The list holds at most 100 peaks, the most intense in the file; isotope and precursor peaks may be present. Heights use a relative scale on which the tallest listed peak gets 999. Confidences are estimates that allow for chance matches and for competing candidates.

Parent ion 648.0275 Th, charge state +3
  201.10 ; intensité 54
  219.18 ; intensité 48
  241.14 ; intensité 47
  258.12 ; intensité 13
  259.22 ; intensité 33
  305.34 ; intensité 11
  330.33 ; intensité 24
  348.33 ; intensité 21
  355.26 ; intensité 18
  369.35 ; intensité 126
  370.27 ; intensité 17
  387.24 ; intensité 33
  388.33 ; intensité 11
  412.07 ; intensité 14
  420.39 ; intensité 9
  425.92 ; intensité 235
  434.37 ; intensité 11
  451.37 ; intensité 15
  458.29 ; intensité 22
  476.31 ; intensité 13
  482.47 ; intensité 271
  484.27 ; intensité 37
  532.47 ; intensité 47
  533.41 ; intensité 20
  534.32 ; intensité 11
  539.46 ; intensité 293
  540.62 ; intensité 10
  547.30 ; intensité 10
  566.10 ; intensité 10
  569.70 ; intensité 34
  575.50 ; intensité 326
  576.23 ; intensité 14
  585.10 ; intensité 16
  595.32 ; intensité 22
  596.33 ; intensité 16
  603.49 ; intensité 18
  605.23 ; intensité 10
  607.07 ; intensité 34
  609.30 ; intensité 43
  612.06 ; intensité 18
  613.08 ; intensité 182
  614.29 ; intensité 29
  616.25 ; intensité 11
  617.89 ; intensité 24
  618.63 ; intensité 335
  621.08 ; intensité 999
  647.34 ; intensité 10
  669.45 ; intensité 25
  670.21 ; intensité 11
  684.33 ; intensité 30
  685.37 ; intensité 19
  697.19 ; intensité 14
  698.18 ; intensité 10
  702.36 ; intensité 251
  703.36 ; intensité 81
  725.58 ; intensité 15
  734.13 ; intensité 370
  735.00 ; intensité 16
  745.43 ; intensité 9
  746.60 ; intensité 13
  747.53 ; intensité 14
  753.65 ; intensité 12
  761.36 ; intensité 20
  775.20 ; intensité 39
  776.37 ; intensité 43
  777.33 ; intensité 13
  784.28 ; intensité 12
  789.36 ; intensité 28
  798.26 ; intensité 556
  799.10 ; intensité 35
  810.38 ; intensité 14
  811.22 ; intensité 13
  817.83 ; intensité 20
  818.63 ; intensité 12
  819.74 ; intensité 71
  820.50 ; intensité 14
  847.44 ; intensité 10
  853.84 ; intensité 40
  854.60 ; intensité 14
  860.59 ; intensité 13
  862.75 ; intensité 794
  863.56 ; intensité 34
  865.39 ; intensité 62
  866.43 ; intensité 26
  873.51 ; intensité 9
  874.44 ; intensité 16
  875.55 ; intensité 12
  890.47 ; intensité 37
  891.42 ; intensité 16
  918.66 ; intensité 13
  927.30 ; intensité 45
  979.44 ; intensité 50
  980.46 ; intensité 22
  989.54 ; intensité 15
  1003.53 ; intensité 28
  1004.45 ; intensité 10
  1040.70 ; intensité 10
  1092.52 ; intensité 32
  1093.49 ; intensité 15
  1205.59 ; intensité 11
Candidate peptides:
1. [iTRAQ8plex]-K[iTRAQ8plex]ILNYPEQEEA (99%)
PTMs: an iTRAQ 8-plex tag on the N-terminus and an iTRAQ 8-plex tag on K1 | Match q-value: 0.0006 | Measured neutral mass: 1941.061 Da | Order taken from the database: none
Peak labels: 621.08 b5²⁺; 862.75 b9²⁺; 798.26 b8²⁺; 734.13 b7²⁺; 539.46 b4²⁺; 482.47 b3²⁺; 702.36 y6; 425.92 b2²⁺; 369.35 b1²⁺; 703.36 y6 iso1; 865.39 y7; 201.10 y2-H2O; 979.44 y8; 219.18 y2; 927.30 b10²⁺; 1092.52 y9; 684.33 y6-H2O; 866.43 y7 iso1; 669.45 b6²⁺; 980.46 y8 iso1; 458.29 y4-H2O; 348.33 y3; 1093.49 y9 iso1

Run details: Source species: Rattus rattus. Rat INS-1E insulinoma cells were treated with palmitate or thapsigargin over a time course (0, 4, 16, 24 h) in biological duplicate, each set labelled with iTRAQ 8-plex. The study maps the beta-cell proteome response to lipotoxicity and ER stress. The peptides come from proteins digested with trypsin. Peptides were fragmented with CID and the spectra were recorded on LTQ Orbitrap Velos. MS2 resolution: low (0.5 m/z tolerance).